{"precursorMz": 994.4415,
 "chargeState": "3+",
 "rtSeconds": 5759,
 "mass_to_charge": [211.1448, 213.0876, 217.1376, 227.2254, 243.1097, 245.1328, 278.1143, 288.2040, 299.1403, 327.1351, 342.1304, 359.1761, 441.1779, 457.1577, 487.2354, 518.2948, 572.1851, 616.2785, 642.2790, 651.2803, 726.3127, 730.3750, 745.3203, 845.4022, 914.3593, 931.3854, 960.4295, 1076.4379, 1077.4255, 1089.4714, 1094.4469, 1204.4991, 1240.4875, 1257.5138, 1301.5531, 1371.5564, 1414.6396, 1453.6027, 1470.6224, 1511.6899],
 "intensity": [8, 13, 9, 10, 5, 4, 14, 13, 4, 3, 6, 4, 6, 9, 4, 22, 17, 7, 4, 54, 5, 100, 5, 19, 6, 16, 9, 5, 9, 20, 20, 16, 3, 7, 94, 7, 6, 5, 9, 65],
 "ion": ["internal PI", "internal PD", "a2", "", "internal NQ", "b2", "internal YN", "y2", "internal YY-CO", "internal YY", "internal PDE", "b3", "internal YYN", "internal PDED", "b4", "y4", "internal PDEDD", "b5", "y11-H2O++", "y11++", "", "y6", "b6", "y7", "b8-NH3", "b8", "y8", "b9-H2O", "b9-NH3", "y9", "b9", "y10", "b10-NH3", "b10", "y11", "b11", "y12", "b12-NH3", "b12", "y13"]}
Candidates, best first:
1) MLNQEEGEYYNVPIPDEDDPDTELR	secure, 99%
Mods: none; Elemental formula: C127H189N31O50S; Calculated monoisotopic mass: 2980.2920 Da; Error: +3.6 ppm; Source protein: Protein kinase C (prkcaa, A0A8M9PM31); Position in protein: 275-299; Species: Danio rerio; Neutral mass: 2980.303 Da; Stretches of unproven order: M1-L2, G7-E8, P20-D21, T22-E23, L24-R25

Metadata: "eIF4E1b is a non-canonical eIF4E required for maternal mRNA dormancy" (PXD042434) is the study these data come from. The sample was obtained from Danio rerio. The protein sample was treated with trypsin for digestion. Tandem mass spectra were obtained by HCD.